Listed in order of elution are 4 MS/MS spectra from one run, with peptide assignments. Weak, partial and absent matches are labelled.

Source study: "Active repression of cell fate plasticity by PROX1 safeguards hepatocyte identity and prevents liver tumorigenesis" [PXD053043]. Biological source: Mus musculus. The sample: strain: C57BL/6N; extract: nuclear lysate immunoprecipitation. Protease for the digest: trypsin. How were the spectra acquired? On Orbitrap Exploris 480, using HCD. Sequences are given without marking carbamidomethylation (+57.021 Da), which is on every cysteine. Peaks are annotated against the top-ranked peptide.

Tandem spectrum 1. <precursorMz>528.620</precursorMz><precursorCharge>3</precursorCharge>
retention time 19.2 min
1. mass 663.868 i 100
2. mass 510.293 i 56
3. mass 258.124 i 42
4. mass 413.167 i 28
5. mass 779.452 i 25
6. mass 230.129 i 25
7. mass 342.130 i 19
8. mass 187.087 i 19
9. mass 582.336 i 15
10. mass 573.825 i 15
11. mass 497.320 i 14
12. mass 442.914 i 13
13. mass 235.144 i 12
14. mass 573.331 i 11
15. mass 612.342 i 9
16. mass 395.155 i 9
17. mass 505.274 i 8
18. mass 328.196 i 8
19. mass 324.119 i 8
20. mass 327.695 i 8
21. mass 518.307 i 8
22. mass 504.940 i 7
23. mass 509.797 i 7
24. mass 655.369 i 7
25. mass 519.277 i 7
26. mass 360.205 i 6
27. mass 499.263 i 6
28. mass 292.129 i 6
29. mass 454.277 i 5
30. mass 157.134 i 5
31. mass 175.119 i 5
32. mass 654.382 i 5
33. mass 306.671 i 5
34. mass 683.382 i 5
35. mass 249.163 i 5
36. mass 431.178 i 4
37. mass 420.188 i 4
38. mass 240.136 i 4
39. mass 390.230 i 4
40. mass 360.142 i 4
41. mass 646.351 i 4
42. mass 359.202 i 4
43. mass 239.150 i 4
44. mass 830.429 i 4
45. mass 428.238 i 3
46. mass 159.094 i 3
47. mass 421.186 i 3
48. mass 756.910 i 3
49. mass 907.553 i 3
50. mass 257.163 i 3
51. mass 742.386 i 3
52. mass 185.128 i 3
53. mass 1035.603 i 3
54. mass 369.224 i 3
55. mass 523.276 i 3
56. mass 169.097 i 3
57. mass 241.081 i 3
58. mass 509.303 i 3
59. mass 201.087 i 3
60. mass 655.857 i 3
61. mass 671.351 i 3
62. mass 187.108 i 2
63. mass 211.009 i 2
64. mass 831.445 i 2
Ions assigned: no assignments
Match: not identified

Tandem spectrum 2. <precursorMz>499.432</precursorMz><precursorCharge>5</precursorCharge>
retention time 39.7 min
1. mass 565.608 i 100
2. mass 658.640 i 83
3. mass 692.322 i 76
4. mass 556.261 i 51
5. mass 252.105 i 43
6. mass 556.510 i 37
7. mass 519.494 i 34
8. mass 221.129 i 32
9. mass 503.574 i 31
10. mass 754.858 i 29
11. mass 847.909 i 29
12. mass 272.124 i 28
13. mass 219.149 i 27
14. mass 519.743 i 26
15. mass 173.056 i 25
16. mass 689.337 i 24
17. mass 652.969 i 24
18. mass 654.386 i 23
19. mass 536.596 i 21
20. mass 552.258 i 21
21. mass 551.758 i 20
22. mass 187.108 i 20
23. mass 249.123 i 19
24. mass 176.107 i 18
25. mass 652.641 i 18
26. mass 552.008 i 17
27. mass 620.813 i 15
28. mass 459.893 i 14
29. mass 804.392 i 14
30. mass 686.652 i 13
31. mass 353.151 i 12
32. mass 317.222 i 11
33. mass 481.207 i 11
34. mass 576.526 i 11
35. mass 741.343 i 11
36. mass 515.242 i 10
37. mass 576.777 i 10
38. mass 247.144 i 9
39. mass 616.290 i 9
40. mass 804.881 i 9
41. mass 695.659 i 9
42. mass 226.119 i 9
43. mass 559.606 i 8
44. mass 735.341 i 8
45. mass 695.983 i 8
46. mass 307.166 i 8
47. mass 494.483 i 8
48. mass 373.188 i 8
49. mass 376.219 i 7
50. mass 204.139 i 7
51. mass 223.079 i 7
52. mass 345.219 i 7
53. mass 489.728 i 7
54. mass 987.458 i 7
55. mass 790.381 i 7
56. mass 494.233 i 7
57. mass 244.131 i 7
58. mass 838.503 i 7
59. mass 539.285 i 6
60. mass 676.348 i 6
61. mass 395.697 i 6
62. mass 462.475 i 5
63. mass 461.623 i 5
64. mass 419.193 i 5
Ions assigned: no assignments
Match: no confident match

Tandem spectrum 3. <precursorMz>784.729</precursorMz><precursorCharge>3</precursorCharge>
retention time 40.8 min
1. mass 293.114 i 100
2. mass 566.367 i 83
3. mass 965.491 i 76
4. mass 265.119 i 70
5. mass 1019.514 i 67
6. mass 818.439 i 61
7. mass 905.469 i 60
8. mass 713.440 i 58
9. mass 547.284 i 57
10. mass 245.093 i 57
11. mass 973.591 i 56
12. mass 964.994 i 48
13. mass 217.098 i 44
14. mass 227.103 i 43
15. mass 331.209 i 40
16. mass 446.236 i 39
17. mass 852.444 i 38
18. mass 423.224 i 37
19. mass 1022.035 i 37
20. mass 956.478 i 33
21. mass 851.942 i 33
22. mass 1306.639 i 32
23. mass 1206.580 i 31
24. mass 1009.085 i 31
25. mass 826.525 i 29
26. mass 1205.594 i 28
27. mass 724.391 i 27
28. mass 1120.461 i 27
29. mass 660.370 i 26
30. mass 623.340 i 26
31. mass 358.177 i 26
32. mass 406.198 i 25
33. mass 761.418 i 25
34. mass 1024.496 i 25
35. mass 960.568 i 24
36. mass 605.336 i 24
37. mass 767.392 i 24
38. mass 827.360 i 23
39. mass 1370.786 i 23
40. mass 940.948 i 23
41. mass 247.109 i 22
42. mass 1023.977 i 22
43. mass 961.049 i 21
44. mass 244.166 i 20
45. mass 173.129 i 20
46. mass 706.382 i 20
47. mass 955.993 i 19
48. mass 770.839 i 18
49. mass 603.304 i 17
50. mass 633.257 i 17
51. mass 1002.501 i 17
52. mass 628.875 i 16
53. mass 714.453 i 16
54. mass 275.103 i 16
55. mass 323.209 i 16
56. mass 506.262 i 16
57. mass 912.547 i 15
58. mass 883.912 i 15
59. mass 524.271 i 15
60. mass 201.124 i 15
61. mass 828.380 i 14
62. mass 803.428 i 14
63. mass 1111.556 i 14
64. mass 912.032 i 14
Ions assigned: no assignments
Match: unknown

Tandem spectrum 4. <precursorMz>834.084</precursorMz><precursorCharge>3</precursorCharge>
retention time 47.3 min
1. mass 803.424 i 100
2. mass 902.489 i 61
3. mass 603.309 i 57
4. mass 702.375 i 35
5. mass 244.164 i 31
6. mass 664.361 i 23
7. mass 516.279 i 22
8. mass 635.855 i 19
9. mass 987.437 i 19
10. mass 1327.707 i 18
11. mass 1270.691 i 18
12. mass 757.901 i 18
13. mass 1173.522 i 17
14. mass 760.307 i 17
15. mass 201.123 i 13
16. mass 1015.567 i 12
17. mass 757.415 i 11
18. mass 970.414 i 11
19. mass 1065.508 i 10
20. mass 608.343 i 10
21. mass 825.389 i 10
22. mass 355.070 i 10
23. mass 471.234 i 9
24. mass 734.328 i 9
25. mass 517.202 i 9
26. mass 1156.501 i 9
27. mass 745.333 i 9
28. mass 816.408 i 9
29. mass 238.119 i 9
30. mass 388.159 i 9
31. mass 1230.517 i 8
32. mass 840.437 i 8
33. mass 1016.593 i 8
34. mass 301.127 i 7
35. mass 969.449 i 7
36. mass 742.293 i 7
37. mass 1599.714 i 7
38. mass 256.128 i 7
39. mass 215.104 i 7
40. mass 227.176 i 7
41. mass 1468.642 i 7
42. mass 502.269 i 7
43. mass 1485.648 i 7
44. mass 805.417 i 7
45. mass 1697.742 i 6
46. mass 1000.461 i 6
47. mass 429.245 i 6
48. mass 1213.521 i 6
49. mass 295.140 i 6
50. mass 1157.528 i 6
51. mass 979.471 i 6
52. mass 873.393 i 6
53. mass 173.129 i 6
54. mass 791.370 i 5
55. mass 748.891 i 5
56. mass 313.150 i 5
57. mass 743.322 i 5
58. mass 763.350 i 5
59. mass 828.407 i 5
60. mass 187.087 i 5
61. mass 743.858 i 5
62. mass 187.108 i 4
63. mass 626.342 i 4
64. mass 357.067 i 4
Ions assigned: no assignments
Match: not identified